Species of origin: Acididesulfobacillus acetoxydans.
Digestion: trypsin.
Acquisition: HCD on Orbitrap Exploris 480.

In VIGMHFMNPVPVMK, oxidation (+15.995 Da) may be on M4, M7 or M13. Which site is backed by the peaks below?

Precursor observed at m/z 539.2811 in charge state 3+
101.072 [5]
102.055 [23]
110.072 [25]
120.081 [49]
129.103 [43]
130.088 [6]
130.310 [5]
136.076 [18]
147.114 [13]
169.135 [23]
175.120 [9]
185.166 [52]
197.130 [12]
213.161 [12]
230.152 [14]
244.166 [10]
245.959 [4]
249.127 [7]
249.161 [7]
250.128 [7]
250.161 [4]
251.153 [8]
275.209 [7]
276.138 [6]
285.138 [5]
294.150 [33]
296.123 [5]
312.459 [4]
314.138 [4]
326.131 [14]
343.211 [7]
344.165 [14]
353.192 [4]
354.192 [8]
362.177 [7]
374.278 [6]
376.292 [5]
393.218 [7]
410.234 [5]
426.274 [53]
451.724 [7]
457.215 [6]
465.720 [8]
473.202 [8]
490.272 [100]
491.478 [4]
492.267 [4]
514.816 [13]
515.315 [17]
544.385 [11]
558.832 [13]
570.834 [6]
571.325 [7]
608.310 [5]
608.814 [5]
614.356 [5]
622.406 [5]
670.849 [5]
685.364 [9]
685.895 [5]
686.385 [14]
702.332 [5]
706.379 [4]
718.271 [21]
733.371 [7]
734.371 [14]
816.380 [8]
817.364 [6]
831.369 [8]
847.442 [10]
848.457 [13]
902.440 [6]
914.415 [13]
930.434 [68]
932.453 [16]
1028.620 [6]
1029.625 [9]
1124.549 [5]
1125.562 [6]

Modified at M13: VIGMHFMNPVPVM[Oxidation]K. M13 fits y2 at 294.150, y4 at 490.272 and b8 at 930.434; the alternative, M7, fails to. The signal assigned to y2 at 294.150, y4 at 490.272 and b8 at 930.434 is compatible with M13 and not with M4.

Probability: 0.99
Fragment annotation: imm. H at 110.072 | imm. F at 120.081 | y1-H2O at 129.103 | y1-NH3 at 130.088 | y1 at 147.114 | a2 at 185.166 | b2 at 213.161 | y2-CH4SO at 230.152 | y2-H2O at 276.138 | y2 at 294.150 | internal GMH at 326.131 | internal PVM[Oxidation] at 344.165 | y3 at 393.218 | y4-CH4SO at 426.274 | b8-NH3^2 at 457.215 | b8^2 at 465.720 | internal GMHF at 473.202 | y4 at 490.272 | y10^2 at 608.310 | y10^2 13C at 608.814 | y6 at 686.385 | y12^2 at 702.332 | b7 at 816.380 | a8 at 902.440 | b8 at 930.434